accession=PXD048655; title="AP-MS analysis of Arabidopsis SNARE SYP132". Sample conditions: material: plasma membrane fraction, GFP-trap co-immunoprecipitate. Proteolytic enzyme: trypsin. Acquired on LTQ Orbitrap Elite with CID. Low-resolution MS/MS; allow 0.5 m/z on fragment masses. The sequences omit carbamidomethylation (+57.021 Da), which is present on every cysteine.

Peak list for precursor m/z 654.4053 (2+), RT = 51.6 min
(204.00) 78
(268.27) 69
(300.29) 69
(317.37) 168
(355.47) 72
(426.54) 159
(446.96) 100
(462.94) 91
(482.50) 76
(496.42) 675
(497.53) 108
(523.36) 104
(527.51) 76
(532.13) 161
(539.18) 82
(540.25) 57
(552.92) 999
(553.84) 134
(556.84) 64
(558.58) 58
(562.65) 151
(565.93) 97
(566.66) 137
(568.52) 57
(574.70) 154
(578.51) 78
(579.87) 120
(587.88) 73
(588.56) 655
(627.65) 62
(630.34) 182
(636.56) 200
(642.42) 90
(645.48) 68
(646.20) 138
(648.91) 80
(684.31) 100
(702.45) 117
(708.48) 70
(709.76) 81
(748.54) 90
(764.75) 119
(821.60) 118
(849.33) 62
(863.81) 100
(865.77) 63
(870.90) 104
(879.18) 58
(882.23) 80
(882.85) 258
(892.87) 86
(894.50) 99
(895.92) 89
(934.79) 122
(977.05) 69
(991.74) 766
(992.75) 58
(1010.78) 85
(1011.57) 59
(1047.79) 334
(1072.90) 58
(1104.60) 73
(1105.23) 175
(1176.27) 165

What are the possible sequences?
ALIKPLQQVLAN (near certain, 99%)

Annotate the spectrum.
* 300.29 = y3-NH3
* 317.37 = y3
* 426.54 = b4
* 496.42 = b9++
* 523.36 = b5
* 527.51 = y5-NH3
* 552.92 = b10++
* 562.65 = y10++
* 588.56 = b11++
* 636.56 = b6
* 645.48 = precursor-H2O++
* 764.75 = b7
* 865.77 = y8-NH3
* 882.85 = y8
* 892.87 = b8
* 991.74 = b9
* 1010.78 = y9

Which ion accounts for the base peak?
The peak at m/z 552.92 is assigned to b10++, which represents the first 10 residues (ALIKPLQQVL), charge 2+.

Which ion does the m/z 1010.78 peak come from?
That peak, m/z 1010.78, is y9: the last 9 residues (KPLQQVLAN), charge 1+.

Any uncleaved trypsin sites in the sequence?
The peptide contains none.